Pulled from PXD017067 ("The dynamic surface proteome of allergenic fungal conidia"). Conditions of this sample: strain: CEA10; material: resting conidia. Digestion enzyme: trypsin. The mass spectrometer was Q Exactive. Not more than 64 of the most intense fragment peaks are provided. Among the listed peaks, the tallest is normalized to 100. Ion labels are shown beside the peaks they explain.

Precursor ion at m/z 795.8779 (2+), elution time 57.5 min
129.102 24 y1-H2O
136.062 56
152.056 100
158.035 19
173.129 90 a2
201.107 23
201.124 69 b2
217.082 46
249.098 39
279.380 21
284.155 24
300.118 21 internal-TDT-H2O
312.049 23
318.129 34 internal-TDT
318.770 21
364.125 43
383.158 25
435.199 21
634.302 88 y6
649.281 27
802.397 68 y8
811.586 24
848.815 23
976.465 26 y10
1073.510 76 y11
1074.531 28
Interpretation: TVTDTPSSPAPSTDSK (prob. 0.90)
Modifications: none | Monoisotopic mass: 1589.7421 Da | Precursor mass error: -0.5 ppm | Explained intensity: 47% | Cleavages seen: 5 of 15 | Protein match: Translation initiation factor 4B (AFUA_2G16400, Q4WZM7) | Stretches of unproven order: T1-V2, T3-T5, P9-A10, P11-K16